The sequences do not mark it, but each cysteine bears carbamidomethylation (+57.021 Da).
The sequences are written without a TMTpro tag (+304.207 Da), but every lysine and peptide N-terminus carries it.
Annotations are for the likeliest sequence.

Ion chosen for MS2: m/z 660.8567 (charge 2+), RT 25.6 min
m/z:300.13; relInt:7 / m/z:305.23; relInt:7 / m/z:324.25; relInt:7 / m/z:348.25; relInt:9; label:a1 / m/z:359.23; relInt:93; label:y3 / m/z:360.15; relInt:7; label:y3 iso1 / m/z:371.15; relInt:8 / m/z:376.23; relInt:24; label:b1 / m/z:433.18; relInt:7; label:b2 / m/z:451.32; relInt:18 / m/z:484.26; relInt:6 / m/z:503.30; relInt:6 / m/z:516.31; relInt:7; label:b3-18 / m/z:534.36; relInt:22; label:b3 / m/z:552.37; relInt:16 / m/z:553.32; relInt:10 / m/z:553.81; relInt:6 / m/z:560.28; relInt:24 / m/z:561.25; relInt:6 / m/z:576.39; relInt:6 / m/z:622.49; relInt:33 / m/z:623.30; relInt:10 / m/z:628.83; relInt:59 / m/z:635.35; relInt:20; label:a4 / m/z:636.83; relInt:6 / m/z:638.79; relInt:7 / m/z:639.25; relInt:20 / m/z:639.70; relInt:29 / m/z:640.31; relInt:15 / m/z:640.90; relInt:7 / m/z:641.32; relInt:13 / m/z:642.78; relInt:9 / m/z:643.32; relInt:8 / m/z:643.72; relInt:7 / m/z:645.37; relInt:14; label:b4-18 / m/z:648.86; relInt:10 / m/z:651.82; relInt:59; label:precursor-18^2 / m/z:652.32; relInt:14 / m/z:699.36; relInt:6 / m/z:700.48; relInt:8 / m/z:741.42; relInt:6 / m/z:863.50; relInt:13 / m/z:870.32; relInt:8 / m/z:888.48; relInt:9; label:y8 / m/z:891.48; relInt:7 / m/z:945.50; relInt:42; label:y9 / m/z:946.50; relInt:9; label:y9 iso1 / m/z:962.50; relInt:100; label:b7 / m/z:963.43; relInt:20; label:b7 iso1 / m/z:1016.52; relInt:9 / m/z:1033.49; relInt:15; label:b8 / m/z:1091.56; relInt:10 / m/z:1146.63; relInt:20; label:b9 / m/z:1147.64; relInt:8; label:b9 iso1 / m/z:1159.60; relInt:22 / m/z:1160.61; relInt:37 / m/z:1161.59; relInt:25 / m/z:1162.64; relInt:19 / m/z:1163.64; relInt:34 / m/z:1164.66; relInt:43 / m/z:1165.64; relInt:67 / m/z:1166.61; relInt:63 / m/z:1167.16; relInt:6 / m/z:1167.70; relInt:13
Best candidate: AGTEPSDAIR
Match confidence: 99%
Not ruled out: none close
Modified residues: only the fixed ones
Chemical formula: C49[13C]7H94N14[15N]2O20
Theoretical neutral mass: 1319.7006 Da
Error: -1.3 ppm
Bonds covered: 6 of 9
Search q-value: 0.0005
From protein: Pachytene checkpoint protein 2 homolog (TRIP13, Q15645)
Protein positions: 266-275
Species: Homo sapiens
Residues whose order the peaks leave open: E4-D7

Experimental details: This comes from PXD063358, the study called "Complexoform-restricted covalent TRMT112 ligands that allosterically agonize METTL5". Biological source: Homo sapiens. Recorded for this sample: strain: Ramos; material: cells; extract: streptavidin enrichment of probe-labelled proteins (protein-directed ABPP); method: TMT multiplex, MS3, Orbitrap; multiplexed conditions: DMSO or competitors FWG-1A, FWG-1B, FWG-2A, FWG-2B (50 µM, 3 h) followed by alkyne probes FWG-3A, FWG-3B, FWG-4A, FWG-4B (10 µM, 1 h); fraction: 03. Peptides were generated by digestion with trypsin. Fragmentation | CID. Fragment masses are of low resolution, good to about 0.5 m/z.